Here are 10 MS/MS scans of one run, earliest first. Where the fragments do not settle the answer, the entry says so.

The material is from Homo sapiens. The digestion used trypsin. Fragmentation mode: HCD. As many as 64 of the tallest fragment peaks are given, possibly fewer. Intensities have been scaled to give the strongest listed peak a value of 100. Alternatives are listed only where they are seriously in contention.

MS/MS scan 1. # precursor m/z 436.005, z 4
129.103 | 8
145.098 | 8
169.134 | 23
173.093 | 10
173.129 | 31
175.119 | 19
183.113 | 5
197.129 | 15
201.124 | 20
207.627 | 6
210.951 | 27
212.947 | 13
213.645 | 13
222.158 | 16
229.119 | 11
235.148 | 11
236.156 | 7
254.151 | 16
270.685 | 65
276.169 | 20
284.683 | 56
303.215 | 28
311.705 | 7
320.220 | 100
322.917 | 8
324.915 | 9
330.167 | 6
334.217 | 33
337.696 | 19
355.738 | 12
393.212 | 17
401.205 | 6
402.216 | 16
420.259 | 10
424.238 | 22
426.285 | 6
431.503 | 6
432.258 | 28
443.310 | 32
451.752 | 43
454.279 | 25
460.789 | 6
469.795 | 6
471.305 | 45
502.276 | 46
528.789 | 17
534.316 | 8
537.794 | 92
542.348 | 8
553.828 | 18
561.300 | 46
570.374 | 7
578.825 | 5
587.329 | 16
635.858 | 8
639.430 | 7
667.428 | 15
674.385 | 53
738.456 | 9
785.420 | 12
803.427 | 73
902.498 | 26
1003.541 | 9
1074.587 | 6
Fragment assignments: 175.12 y1 +R | 303.22 y2 +K | 432.26 y3 +E | 561.30 y4 +E | 674.39 y5 +L | 337.70 y5^2+ | 803.43 y6 +E | 402.22 y6^2+ | 902.50 y7 +V | 451.75 y7^2+ | 1003.54 y8 +T | 502.28 y8^2+ | 1074.59 y9 +A | 537.79 y9^2+ | 587.33 y10^2+ +V | 635.86 y11^2+ +P | 424.24 y11^3+ | 471.31 b4 | 236.16 b4^2+ | 284.68 b5^2+ +P | 667.43 b6 +V | 334.22 b6^2+ | 738.46 b7 +A | 420.26 b8^2+ +T | 469.80 b9^2+ +V | 534.32 b10^2+ +E | 207.63 y3-18^2+ | 785.42 y6-18 | 393.21 y6-18^2+ | 528.79 y9-18^2+ | 454.28 b4-17 | 276.17 b5-17^2+ | 460.79 b9-18^2+ | 443.31 a4 | 639.43 a6 | 431.50 prec-18^4+ | 145.10 internal-AT-28 | 169.13 internal-VP-28 | 173.09 internal-AT | 173.13 internal-TV-28 | 183.11 internal-TV-18 | 197.13 internal-VP | 201.12 internal-TV | 229.12 internal-VE | 330.17 internal-TVE | 401.21 internal-ATVE
First choice: KRSVPVATVELEEKR
Estimated confidence: high

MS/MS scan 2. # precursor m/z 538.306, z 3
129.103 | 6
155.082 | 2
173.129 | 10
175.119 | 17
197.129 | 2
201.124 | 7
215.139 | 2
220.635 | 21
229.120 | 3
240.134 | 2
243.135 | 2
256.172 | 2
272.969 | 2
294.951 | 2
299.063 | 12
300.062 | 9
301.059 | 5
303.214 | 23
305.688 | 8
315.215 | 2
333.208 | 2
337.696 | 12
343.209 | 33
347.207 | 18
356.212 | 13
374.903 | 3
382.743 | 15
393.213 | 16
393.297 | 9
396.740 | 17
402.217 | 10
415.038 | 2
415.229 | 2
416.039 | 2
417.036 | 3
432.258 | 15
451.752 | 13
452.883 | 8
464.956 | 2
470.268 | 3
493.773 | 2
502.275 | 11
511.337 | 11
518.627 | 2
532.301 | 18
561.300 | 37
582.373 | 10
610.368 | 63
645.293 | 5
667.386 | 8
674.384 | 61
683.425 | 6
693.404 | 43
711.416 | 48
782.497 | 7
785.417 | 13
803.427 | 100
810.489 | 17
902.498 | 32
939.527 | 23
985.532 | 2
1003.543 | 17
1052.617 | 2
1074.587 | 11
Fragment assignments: 175.12 y1 +R | 303.21 y2 +K | 432.26 y3 +E | 561.30 y4 +E | 674.38 y5 +L | 337.70 y5^2+ | 803.43 y6 +E | 402.22 y6^2+ | 902.50 y7 +V | 451.75 y7^2+ | 1003.54 y8 +T | 502.28 y8^2+ | 1074.59 y9 +A | 343.21 b3 +RSV | 220.64 b4^2+ +P | 610.37 b6 +VA | 305.69 b6^2+ | 711.42 b7 +T | 356.21 b7^2+ | 810.49 b8 +V | 939.53 b9 +E | 470.27 b9^2+ | 1052.62 b10 +L | 415.23 y3-17 | 785.42 y6-18 | 393.21 y6-18^2+ | 985.53 y8-18 | 693.40 b7-18 | 347.21 b7-18^2+ | 396.74 b8-18^2+ | 315.22 a3 | 582.37 a6 | 683.43 a7 | 532.30 prec-18^3+ | 173.13 internal-TV-28 | 197.13 internal-VP | 201.12 internal-TV | 215.14 internal-EL-28 | 229.12 internal-VE | 243.14 internal-EL
First choice: RSVPVATVELEEKR
Estimated confidence: high

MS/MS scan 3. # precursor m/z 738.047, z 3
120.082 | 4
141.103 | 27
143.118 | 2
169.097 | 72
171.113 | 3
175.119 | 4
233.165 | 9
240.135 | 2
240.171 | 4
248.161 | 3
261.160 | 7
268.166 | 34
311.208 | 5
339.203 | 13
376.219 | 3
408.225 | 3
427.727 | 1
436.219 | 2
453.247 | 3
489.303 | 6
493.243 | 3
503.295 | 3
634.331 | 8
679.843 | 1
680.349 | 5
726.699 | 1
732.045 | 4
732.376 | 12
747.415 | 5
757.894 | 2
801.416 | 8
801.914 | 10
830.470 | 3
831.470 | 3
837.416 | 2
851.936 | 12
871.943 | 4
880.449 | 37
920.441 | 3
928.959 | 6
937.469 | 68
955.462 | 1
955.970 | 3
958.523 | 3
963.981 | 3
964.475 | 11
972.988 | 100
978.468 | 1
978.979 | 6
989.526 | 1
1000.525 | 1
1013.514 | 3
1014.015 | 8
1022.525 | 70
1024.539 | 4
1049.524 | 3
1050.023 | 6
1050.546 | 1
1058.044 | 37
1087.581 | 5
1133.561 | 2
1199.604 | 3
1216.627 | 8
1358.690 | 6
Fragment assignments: 175.12 y1 +R | 503.30 y4 +NTL | 634.33 y5 +M | 747.42 y6 +L | 989.53 y8 +NQ | 1133.56 y10 +GS | 1358.69 y12 +PQ | 679.84 y12^2+ | 757.89 y13^2+ +R | 801.42 y14^2+ +S | 851.94 y15^2+ +T | 880.45 y16^2+ +G | 937.47 y17^2+ +N | 972.99 y18^2+ +A | 1022.53 y19^2+ +V | 1058.04 y20^2+ +A | 169.10 b2 +PA | 268.17 b3 +V | 339.20 b4 +A | 453.25 b5 +N | 427.73 b9^2+ | 871.94 y16-17^2+ | 928.96 y17-17^2+ | 963.98 y18-18^2+ | 964.48 y18-17^2+ | 1013.51 y19-18^2+ | 1014.02 y19-17^2+ | 1049.52 y20-17^2+ | 436.22 b5-17 | 493.24 b6-17 | 837.42 b9-17 | 141.10 a2 | 240.17 a3 | 311.21 a4 | 732.05 prec-18^3+ | 732.38 prec-17^3+ | 143.12 internal-AV-28 | 171.11 internal-AV | 801.91 y14^2+ iso1 | 1050.02 y20-17^2+ iso1
First choice: PAVANGTSRPQGSNQLMNTLR
Estimated confidence: high

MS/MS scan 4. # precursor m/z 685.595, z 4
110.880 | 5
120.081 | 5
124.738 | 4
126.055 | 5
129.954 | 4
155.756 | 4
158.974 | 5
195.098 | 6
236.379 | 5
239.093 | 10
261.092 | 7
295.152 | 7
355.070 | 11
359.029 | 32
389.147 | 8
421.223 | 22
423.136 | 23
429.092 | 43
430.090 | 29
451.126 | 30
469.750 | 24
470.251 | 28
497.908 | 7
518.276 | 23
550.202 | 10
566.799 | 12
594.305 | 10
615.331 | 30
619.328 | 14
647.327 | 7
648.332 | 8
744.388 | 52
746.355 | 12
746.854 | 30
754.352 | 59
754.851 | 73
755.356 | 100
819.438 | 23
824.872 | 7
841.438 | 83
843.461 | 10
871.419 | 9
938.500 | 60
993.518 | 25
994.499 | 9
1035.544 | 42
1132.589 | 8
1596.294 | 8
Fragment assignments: 647.33 y5 | 744.39 y6 +P | 841.44 y7 +P | 421.22 y7^2+ | 938.50 y8 +P | 469.75 y8^2+ | 1035.54 y9 +P | 518.28 y9^2+ | 1132.59 y10 +P | 566.80 y10^2+ | 615.33 y11^2+ +P | 261.09 b2 +ME | 389.15 b3 +Q | 871.42 b7 | 755.36 b13^2+ | 746.36 b13-18^2+ | 746.85 b13-17^2+ | 120.08 immonium F | 470.25 y8^2+ iso1 | 648.33 y5 iso1
First choice: MEQQPTRPPQTSQPPPPPPPMPFR via the M+1 peak
Estimated confidence: fairly high

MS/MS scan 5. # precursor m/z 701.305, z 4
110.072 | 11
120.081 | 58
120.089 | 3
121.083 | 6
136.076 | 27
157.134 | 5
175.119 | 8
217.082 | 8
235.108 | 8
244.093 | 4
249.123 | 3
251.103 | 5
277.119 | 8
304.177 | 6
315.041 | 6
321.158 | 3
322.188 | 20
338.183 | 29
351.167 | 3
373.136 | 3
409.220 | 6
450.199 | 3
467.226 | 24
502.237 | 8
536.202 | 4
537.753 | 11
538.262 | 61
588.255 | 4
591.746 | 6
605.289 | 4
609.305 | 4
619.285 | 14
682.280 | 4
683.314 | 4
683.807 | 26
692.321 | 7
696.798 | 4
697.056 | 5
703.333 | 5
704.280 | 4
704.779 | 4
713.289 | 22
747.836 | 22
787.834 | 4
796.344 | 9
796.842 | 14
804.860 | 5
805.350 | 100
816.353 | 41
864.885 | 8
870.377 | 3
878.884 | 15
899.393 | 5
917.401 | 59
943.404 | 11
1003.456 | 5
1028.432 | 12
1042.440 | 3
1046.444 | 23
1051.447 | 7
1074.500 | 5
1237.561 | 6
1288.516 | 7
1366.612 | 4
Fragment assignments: 175.12 y1 +R | 338.18 y2 +Y | 467.23 y3 +E | 538.26 y4 +A | 351.17 y5^2+ +Y | 816.35 y6 +D | 917.40 y7 +T | 1046.44 y8 +E | 322.19 b3 +AIH | 409.22 b4 +S | 609.31 b6 +AE | 1003.46 b9 +QQ[+0.9840]H | 502.24 b9^2+ | 1074.50 b10 +A | 537.75 b10^2+ | 1237.56 b11 +Y | 619.29 b11^2+ | 1366.61 b12 +E | 683.81 b12^2+ | 747.84 b13^2+ +Q | 805.35 b14^2+ +D | 878.88 b15^2+ +F | 943.40 b16^2+ +E | 1051.45 b18^2+ +TD | 321.16 y2-17 | 450.20 y3-17 | 683.31 y5-18 | 899.39 y7-18 | 1028.43 y8-18 | 588.26 y9-18^2+ | 304.18 b3-18 | 796.34 b14-18^2+ | 796.84 b14-17^2+ | 870.38 b15-17^2+ | 1042.44 b18-18^2+ | 157.13 a2 | 696.80 prec-18^4+ | 217.08 internal-TD | 235.11 internal-AY | 244.09 internal-QD | 249.12 internal-FE-28 | 277.12 internal-FE | 373.14 internal-EQD | 536.20 internal-YEQD | 110.07 immonium H | 120.08 immonium F | 136.08 immonium Y | 121.08 immonium F iso1
First choice: AIHSAEQQ[+0.9840]HAYEQDFETDYAEYR
Estimated confidence: low
Other possibilities: AIHSAEQ[+0.9840]QHAYEQDFETDYAEYR (low)

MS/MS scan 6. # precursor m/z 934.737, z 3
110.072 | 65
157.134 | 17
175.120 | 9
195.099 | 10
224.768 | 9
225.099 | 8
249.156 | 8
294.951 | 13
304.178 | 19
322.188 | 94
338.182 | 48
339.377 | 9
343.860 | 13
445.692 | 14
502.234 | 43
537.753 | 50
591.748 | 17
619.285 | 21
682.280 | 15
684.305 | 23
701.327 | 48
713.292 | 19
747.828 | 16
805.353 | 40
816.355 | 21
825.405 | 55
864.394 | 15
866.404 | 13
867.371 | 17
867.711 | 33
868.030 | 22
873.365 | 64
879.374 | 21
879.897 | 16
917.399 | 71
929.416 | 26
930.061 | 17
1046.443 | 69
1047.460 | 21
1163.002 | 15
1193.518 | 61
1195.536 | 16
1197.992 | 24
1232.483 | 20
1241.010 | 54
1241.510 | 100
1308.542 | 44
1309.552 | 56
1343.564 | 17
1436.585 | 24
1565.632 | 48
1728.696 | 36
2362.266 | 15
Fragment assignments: 175.12 y1 +R | 338.18 y2 +Y | 701.33 y5 +YAE | 816.36 y6 +D | 917.40 y7 +T | 1046.44 y8 +E | 1193.52 y9 +F | 1308.54 y10 +D | 1436.59 y11 +Q | 1565.63 y12 +E | 1728.70 y13 +Y | 1241.01 y20^2+ | 1309.55 y21^2+ +H | 873.37 y21^3+ | 322.19 b3 +AIH | 866.40 b8 | 502.23 b9^2+ +H | 537.75 b10^2+ +A | 619.29 b11^2+ +Y | 747.83 b13^2+ +EQ | 805.35 b14^2+ +D | 684.31 y5-17 | 1232.48 y20-17^2+ | 304.18 b3-18 | 157.13 a2 | 225.10 internal-HS | 110.07 immonium H | 1241.51 y20^2+ iso1
First choice: AIHSAEQ[+0.9840]QHAYEQDFETDYAEYR
Estimated confidence: low
Other possibilities: AIHSAEQQ[+0.9840]HAYEQDFETDYAEYR (low)

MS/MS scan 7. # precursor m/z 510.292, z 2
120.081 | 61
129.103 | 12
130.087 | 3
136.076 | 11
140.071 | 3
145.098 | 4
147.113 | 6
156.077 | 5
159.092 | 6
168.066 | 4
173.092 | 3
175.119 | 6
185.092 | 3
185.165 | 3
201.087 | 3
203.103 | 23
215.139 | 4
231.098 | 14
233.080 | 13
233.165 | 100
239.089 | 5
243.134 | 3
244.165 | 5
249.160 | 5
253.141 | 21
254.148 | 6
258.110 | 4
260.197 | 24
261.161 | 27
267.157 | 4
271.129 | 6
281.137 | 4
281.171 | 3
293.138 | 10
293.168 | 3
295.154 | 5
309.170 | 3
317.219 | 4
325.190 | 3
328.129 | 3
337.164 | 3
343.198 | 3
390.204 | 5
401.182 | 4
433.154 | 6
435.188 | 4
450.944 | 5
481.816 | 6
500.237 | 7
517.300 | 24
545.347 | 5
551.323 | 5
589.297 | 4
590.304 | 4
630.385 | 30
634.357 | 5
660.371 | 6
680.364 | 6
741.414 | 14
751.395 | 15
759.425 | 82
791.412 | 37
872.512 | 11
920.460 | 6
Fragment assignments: 147.11 y1 +K | 260.20 y2 +I | 517.30 y5 +GAE | 630.39 y6 +L | 759.43 y7 +E | 872.51 y8 +I | 261.16 b2 +FI | 390.20 b3 +E | 129.10 y1-18 | 130.09 y1-17 | 741.41 y7-18 | 233.17 a2 | 173.09 internal-AE-28 | 201.09 internal-AE | 215.14 internal-IE-28 | 243.13 internal-IE | 258.11 internal-GAE | 120.08 immonium F
First choice: FIELGAEIK
Estimated confidence: fairly high

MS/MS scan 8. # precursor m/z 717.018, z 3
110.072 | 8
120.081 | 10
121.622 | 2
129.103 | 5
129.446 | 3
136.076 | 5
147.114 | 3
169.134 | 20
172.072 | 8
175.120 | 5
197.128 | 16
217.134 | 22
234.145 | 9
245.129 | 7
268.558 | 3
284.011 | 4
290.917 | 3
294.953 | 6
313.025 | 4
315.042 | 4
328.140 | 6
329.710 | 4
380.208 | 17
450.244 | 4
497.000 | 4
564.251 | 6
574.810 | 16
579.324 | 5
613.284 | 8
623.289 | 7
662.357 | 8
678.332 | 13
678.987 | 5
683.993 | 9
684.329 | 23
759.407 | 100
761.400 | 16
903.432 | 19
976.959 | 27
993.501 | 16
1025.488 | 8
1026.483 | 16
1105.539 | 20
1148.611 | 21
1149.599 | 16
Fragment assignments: 147.11 y1 +K | 234.15 y2 +S | 662.36 y6 | 759.41 y7 +P | 380.21 y7^2+ | 993.50 y9 +SF | 903.43 y17^2+ | 976.96 y18^2+ +F | 1025.49 y19^2+ +P | 683.99 y19^3+ | 197.13 b2 +VP | 129.10 y1-18 | 613.28 b12-18^2+ | 169.13 a2 | 217.13 internal-PF-28 | 245.13 internal-PF | 110.07 immonium H | 120.08 immonium F
First choice: VPFSSGQHSTQSFPPSLMSK
Estimated confidence: fairly high

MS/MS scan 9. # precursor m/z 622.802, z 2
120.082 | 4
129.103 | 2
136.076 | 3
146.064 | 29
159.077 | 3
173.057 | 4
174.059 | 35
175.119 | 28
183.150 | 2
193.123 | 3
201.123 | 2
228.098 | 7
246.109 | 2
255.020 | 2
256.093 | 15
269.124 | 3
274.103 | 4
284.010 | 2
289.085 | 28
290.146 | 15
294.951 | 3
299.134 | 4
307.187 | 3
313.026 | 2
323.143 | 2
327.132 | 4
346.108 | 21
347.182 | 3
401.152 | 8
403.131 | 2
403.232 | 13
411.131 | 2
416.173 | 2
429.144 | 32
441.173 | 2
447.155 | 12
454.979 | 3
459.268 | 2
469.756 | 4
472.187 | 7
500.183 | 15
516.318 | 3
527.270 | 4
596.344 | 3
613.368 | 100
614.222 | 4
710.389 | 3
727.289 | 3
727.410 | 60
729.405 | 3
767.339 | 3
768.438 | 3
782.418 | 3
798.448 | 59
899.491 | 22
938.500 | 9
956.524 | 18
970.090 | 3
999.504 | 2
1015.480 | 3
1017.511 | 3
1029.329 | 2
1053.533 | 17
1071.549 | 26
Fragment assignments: 175.12 y1 +R | 290.15 y2 +D | 403.23 y3 +L | 516.32 y4 +L | 613.37 y5 +P | 307.19 y5^2+ | 727.41 y6 +N | 798.45 y7 +A | 899.49 y8 +T | 956.52 y9 +G | 596.34 y5-17 | 710.39 y6-17 | 938.50 y9-18 | 469.76 y9-18^2+ | 1053.53 y10-17 | 527.27 y10-17^2+ | 159.08 internal-GT
First choice: [+43.0058]-MNGTANPLLDR
Estimated confidence: fairly high

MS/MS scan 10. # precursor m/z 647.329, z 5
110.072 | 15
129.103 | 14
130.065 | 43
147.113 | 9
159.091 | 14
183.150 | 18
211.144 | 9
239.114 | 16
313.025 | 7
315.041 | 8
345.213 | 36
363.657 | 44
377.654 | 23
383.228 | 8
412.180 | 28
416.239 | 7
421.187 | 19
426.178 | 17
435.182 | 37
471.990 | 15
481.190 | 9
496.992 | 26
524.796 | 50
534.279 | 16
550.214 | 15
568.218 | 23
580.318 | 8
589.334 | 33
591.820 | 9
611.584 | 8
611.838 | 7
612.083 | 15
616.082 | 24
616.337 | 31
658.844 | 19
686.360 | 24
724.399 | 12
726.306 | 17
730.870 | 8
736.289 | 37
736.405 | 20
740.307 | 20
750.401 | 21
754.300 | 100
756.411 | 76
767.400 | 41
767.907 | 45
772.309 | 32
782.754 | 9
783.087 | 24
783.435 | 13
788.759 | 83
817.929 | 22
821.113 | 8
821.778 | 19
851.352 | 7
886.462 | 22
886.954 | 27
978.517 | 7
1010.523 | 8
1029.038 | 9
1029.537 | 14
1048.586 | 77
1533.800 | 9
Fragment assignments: 147.11 y1 +K | 345.21 y3 +PT | 589.33 y5 +PF | 736.41 y6 +F | 1048.59 y9 +PSK | 524.80 y9^2+ | 1533.80 y14 | 767.40 y14^2+ | 817.93 y15^2+ +T | 886.46 y16^2+ +H | 978.52 y18^2+ +AI | 1029.04 y19^2+ +T | 686.36 y19^3+ | 756.41 y21^3+ +PL | 788.76 y22^3+ +P | 821.11 y23^3+ +P | 772.31 b6 | 435.18 b7^2+ +P | 129.10 y1-18 | 580.32 y10-18^2+ | 481.19 b4-18 | 568.22 b5-18 | 754.30 b6-18 | 377.65 b6-18^2+ | 851.35 b7-18 | 426.18 b7-18^2+ | 183.15 internal-PL-28 | 211.14 internal-PL | 239.11 internal-TH | 383.23 internal-PLTA | 110.07 immonium H | 159.09 immonium W | 767.91 y14^2+ iso1 | 1029.54 y19^2+ iso1
First choice: EMTHSWPPPLTAIHTPSTAEPSKFPFPTK
Estimated confidence: fairly high